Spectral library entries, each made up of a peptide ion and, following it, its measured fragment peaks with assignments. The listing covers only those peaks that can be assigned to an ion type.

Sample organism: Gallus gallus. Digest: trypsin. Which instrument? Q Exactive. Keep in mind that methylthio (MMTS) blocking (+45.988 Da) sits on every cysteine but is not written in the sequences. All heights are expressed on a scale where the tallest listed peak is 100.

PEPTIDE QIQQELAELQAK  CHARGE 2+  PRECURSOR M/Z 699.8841
(101.069,78) (a1)
(214.154,100) (a2)
(225.125,32) (b2-NH3)
(242.150,47) (b2)
(328.198,27) (y3-H2O)
(353.182,39) (b3-NH3)
(442.241,10) (y8-H2O²⁺)
(459.289,47) (y4)
(481.238,21) (b4-NH3)
(499.252,14) (int(IQQE))
(570.308,29) (y10-H2O²⁺)
(588.335,23) (y5)
(659.372,53) (y6)
(690.880,47) (p-H2O²⁺)
(722.380,7) (b6-H2O)
(772.458,41) (y7)
(793.412,13) (b7-H2O)
(901.512,31) (y8)
(922.461,28) (b8-H2O)
(1012.534,18) (y9-NH3)
(1029.563,25) (y9)
(1140.593,19) (y10-NH3)
(1157.623,26) (y10)
Assignment confidence: 0.99

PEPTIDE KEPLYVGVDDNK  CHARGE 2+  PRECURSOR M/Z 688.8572
(129.101,100) (y1-H2O)
(136.076,10) (imm Y)
(147.111,27) (y1)
(240.138,30) (b2-H2O)
(258.143,18) (b2)
(261.156,20) (y2)
(374.208,15) (int(PLY))
(376.180,6) (y3)
(560.291,12) (y10²⁺)
(647.301,25) (y6)
(746.368,15) (y7)
(909.432,23) (y8)
(1119.567,37) (y10)
Assignment confidence: 0.99